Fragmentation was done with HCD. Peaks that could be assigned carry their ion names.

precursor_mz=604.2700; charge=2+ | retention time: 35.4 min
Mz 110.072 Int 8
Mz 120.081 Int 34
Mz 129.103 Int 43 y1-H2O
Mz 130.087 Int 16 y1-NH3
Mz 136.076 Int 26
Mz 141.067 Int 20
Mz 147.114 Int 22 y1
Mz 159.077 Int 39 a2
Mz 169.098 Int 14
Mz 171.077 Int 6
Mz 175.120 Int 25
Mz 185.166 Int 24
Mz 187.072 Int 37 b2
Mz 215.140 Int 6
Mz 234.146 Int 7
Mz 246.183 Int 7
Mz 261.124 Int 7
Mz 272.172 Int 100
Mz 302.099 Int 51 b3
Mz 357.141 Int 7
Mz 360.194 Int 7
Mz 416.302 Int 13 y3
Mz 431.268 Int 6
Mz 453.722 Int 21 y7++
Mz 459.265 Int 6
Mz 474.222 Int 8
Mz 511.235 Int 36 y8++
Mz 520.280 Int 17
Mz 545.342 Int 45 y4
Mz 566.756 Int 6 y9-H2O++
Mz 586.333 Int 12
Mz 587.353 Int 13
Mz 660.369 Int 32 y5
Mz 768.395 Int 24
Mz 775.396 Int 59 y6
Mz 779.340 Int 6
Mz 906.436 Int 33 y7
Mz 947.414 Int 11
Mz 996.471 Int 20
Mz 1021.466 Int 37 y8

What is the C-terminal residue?
K (lysine).

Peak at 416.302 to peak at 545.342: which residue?
The observed gap, 129.040, agrees with the residue mass of glutamate (E), 129.043.

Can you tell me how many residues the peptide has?
Peptide length = 10 residues.

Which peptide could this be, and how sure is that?
GEDMDDERLK
Assignment confidence: 99%

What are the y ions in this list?
y1, y3, y4, y5, y6, y7 and y8.

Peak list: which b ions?
b2 and b3.

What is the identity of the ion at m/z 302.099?
The identity of the m/z 302.099 peak is b3: the first 3 residues (GED), charge 1+.

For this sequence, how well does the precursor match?
The expected m/z is 604.2666, making the error +5.6 ppm.